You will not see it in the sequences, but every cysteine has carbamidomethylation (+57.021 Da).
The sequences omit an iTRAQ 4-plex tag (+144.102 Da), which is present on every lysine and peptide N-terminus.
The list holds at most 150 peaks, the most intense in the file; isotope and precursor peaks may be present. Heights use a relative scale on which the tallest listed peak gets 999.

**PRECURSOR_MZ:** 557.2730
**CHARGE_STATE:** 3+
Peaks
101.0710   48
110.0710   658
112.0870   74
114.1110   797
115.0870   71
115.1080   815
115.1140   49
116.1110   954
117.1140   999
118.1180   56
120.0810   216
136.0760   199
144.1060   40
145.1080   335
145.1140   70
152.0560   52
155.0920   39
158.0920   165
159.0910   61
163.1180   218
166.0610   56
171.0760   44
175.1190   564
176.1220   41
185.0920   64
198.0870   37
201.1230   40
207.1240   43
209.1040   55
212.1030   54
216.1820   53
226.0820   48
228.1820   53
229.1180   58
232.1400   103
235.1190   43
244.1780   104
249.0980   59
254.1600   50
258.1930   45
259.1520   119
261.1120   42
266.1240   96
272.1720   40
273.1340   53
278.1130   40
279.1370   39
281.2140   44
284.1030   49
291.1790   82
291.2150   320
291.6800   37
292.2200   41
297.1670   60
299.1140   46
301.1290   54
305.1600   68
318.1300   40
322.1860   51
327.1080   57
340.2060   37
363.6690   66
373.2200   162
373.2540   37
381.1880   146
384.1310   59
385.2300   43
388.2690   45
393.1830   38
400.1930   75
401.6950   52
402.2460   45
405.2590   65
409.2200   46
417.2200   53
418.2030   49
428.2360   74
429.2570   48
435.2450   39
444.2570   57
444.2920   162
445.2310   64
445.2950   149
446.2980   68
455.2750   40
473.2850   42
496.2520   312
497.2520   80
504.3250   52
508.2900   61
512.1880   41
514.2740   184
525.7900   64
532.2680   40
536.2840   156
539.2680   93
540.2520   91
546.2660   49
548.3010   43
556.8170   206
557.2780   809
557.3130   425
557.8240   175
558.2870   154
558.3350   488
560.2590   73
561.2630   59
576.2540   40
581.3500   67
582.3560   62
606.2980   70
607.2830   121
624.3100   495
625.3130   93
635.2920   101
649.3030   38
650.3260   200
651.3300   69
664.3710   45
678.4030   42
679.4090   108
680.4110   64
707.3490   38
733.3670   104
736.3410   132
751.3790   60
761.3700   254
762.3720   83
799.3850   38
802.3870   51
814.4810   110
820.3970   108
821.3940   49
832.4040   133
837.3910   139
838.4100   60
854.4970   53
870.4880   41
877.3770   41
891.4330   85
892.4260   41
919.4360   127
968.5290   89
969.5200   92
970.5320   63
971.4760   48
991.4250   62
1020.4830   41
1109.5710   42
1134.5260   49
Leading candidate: VEYNTSAHQSSFR (confidence 99%)
Modifications: only the fixed ones | Mass error: -0.4 ppm | Share of listed intensity explained: 53% | Taxon: Mus musculus | Residues whose order the peaks leave open: none
Identified fragments: y1 +R 175.1190; y2 +F 322.1860; y3 +S 409.2200; y4 +S 496.2520; y5 +Q 624.3100; y6 +H 761.3700; y6^2+ 381.1880; y7 +A 832.4040; y8 +S 919.4360; y9 +T 1020.4830; y10 +N 1134.5260; y11^2+ +Y 649.3030; b1 +V 244.1780; b2 +E 373.2200; b3 +Y 536.2840; b4 +N 650.3260; b5 +T 751.3790; b6 +S 838.4100; y1-17 158.0920; y2-17 305.1600; y5-18 606.2980; y5-17 607.2830; b5-18 733.3670; b6-18 820.3970; b7-18 891.4330; a1 216.1820; a3 508.2900; internal AH 209.1040; internal HQ 266.1240; internal YN 278.1130; Q immonium 101.0710; H immonium 110.0710; R-17 immonium 112.0870; F immonium 120.0810; Y immonium 136.0760; whole tag 145.1080; reporter 114.1110; reporter 115.1080; reporter 115.1140; reporter 116.1110; reporter 117.1140; reporter 13C 118.1180; y1 13C 176.1220; y4 13C 497.2520; y5 13C 625.3130; b4 13C 651.3300; y6 13C 762.3720; b6-18 13C 821.3940

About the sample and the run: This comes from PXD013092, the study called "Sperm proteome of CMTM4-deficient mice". The sample material stems from Mus musculus. The sample: material: sperm; itraq mix: Cmtm4 knockout and wild type. Digestion enzyme: trypsin. Acquisition instrument: Q Exactive.